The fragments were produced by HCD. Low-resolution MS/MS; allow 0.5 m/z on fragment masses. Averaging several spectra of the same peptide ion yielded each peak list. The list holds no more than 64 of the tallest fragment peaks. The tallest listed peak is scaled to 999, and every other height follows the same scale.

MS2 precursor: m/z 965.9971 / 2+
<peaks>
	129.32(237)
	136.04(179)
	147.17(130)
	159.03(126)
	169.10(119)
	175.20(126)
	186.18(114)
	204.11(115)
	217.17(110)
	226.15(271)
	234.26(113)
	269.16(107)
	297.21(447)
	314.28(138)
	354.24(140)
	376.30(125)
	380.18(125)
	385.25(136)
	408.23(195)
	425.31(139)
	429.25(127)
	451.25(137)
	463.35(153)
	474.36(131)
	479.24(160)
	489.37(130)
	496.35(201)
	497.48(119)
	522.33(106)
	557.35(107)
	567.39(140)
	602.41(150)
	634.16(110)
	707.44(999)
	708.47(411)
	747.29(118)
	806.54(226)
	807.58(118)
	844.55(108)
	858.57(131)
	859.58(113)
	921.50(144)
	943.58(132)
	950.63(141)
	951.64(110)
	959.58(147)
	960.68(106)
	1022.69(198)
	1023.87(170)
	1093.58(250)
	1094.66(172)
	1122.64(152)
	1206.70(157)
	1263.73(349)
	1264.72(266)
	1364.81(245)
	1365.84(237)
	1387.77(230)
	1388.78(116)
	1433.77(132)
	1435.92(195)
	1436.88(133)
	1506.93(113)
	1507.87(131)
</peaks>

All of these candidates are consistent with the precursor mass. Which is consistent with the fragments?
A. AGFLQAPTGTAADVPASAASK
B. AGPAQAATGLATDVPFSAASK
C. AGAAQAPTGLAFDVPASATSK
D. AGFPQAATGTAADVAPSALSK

Which one? B, AGPAQAATGLATDVPFSAASK. A count of matched b and y ions gives 6 for A, 20 for B, 9 for C and 4 for D.

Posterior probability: 99%
Assignments:
| m/z | ion |
|---|---|
| 147.17 | y1 |
| 217.17 | y2-NH3 |
| 226.15 | b3 |
| 234.26 | y2 |
| 269.16 | a4 |
| 297.21 | b4 |
| 376.30 | y4 |
| 408.23 | b5-NH3 |
| 425.31 | b5 |
| 463.35 | y5 |
| 479.24 | b6-NH3 |
| 496.35 | b6 |
| 567.39 | b7 |
| 707.44 | y7 |
| 708.47 | y7+i |
| 806.54 | y8 |
| 807.58 | y8+i |
| 921.50 | y9 |
| 1022.69 | y10 |
| 1093.58 | y11 |
| 1094.66 | y11+i |
| 1206.70 | y12 or b14-H2O |
| 1263.73 | y13 |
| 1264.72 | y13+i |
| 1364.81 | y14 |
| 1365.84 | y14+i |
| 1435.92 | y15 |
| 1436.88 | y15+i |
| 1506.93 | y16 |
| 1507.87 | y16+i |